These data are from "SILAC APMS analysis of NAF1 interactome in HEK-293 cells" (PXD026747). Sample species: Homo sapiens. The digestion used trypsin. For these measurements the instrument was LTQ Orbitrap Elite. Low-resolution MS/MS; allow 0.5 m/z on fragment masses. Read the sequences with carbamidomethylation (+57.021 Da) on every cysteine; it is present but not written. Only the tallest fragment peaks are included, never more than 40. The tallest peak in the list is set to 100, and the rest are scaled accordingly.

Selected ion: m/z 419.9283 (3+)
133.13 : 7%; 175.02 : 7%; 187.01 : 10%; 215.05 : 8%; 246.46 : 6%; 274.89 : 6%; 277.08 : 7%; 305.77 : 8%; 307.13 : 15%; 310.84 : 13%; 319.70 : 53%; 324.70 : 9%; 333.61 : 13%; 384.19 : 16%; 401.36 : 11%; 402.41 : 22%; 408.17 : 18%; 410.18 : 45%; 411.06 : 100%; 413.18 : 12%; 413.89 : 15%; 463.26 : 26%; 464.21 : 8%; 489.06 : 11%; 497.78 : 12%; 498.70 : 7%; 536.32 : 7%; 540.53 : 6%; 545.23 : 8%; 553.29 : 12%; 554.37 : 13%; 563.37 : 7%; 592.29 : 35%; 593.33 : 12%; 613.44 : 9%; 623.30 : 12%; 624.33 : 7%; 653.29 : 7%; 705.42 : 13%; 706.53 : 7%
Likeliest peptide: R(+6.02)K(+4.03)EEIEAQIK(+4.03)
P(correct): 99%
PTMs: a heavy SILAC label on R1, a SILAC label on K2 and a SILAC label on K10
Elemental formula: C47[13C]6H86[2H]8N16O18
Theoretical neutral mass: 1256.7635 Da
Precursor mass error: -0.4 ppm
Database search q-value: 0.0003
Protein's organism: Homo sapiens
Measured neutral mass: 1256.763 Da
Marked peaks: {"324.70": "b5-18^2", "333.61": "b5^2", "413.89": "p-18^3", "463.26": "y4", "464.21": "y4 13C", "497.78": "b8^2", "536.32": "b4-17", "545.23": "b9-18^2", "553.29": "b4", "554.37": "b9^2", "592.29": "y5", "593.33": "y5 13C", "705.42": "y6", "706.53": "y6 13C"}